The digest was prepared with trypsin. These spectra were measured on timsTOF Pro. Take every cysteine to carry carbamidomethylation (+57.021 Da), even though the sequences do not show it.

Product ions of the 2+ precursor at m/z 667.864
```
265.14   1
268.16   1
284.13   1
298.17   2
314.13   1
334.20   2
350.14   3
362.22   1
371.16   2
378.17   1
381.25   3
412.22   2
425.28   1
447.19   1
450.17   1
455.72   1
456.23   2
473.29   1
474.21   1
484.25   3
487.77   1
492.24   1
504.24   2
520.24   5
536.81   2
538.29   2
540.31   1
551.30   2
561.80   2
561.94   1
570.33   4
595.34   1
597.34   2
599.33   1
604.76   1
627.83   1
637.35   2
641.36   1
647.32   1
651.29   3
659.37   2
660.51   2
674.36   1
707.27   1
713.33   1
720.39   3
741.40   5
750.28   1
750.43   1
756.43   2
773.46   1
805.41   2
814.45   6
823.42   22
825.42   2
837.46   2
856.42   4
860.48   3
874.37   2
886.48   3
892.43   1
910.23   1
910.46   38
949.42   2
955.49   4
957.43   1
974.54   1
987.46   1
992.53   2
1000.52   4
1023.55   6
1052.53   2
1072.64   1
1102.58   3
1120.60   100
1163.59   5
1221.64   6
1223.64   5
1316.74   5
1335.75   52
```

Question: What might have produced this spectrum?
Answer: LTPISPEIISHQ (confidence 0.99)

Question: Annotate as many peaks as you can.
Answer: 314.13: internal SPE, 371.16: y3, 412.22: y7++, 425.28: b4, 484.25: y4, 597.34: y5, 637.35: internal PISPEI, 659.37: parent-NH3++, 720.39: b7-H2O, 805.41: y7-H2O, 823.42: y7, 910.46: y8, 1023.55: y9, 1102.58: y10-H2O, 1120.60: y10, 1221.64: y11

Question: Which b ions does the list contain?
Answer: b4.